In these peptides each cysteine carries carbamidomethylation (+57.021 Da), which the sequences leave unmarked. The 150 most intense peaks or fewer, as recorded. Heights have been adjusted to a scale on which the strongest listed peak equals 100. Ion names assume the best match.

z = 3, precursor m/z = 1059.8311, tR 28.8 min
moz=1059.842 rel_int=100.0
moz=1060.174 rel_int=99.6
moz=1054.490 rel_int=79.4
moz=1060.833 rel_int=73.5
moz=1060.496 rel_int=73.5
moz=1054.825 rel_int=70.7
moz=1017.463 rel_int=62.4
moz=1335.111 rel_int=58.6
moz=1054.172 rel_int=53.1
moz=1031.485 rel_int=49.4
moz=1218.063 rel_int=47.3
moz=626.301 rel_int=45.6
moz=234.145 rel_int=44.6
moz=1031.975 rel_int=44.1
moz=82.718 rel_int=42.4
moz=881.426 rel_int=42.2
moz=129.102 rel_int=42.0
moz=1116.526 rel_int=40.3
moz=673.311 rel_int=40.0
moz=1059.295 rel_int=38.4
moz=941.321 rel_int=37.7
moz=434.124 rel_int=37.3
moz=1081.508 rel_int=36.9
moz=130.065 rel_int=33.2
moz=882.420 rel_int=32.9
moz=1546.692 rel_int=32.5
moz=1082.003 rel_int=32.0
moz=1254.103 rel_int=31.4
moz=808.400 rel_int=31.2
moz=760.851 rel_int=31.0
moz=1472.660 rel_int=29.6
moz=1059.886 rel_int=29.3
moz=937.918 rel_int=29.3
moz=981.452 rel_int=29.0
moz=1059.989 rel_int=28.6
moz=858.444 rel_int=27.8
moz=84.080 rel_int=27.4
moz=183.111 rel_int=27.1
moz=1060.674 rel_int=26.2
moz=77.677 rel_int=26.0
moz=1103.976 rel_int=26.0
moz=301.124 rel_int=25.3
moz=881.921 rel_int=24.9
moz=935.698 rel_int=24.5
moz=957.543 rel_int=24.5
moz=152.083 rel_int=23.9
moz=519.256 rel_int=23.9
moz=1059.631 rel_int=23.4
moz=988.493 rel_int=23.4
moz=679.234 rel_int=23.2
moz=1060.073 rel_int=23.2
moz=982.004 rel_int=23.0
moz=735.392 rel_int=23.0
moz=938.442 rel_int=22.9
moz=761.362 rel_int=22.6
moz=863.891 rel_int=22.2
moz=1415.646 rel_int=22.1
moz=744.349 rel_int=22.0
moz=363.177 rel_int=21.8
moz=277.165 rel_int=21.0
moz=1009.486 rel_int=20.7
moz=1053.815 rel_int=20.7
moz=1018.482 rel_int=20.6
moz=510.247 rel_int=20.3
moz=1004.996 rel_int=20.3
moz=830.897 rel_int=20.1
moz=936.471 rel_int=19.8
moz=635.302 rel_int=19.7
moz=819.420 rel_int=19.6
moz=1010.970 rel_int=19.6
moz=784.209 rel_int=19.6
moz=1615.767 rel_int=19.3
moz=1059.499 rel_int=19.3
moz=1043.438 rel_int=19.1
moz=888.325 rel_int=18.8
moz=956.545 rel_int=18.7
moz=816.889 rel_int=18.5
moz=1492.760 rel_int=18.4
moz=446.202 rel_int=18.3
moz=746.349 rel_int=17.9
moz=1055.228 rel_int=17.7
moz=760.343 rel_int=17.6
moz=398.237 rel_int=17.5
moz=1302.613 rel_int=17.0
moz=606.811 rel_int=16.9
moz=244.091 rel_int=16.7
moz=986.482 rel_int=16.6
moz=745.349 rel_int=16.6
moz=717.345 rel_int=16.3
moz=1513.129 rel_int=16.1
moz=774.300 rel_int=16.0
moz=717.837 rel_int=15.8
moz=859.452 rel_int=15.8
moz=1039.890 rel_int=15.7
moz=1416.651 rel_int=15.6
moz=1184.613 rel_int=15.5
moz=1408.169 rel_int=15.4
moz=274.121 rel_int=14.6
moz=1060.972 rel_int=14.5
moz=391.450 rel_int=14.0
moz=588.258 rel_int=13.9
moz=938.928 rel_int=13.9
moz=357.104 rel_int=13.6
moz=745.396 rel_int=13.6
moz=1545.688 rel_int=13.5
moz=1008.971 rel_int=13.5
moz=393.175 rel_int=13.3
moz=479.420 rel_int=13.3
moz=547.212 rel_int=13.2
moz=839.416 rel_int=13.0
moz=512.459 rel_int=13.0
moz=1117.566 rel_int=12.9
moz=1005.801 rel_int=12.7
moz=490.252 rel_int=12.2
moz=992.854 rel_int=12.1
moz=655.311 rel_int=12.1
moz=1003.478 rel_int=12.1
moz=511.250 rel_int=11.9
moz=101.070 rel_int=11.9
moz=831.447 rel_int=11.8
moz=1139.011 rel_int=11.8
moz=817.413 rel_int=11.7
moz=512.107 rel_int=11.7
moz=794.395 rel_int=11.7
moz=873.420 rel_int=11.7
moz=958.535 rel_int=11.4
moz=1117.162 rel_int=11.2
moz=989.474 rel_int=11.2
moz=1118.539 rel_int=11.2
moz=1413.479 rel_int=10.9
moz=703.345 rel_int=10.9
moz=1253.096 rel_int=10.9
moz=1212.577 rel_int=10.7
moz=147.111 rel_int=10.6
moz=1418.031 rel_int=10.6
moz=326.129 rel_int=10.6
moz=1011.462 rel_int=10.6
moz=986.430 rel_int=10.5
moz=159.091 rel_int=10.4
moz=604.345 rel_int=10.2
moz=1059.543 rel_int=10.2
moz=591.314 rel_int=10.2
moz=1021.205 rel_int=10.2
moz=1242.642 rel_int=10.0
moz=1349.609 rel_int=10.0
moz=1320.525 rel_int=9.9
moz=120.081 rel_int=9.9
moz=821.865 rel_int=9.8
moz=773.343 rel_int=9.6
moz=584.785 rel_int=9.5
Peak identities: 147.11 y1 +K | 234.15 y2 +S | 363.18 y3 +E | 510.25 y4 +F | 673.31 y5 +Y | 744.35 y6 +A | 1017.46 y8 +CL | 1116.53 y9 +V | 1302.61 y10 +W | 1545.69 y12 +EN | 773.34 y12^2+ | 873.42 y14^2+ +SL | 936.47 b9 | 1212.58 b11 +FE | 606.81 b11^2+ | 635.30 b12^2+ +G | 760.34 b14^2+ +YS | 816.89 b15^2+ +L | 881.43 b16^2+ +E | 938.44 b17^2+ +N | 1031.49 b18^2+ +W | 1253.10 b22^2+ | 1408.17 b24^2+ +YF | 1472.66 b25^2+ +E | 129.10 y1-H2O | 655.31 y5-H2O | 839.42 y7-H2O | 626.30 b12-H2O^2+ | 1415.65 b13-NH3 | 1615.77 b15-NH3 | 808.40 b15-NH3^2+ | 1053.82 parent-H2O^3+ | 1054.17 parent-NH3^3+ | 244.09 EGG internal | 84.08 imm. K-NH3 | 120.08 imm. F | 159.09 imm. W | 511.25 y4 iso1 | 745.35 y6 iso1 | 760.85 b14^2+ iso1 | 881.92 b16^2+ iso1 | 882.42 b16^2+ iso2 | 1416.65 b13-NH3 iso1
First choice: KLHEGGLSNFEGYSLENWVCLAYFESK - high, 99%
PTMs: only the fixed ones
Monoisotopic mass: 3176.4913 Da
Mass error: -6.2 ppm
Explained intensity: 30%
Bond coverage: 16 of 26
Protein's organism: Equus caballus

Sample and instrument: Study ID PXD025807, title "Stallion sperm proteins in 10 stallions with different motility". The sample analysed here came from Equus caballus. Recorded for this sample: material: spermatozoa; method: reversed-phase UHPLC, positive ESI, Q-TOF, auto MS/MS, label-free. enzyme=trypsin. Ion dissociation was performed by CID.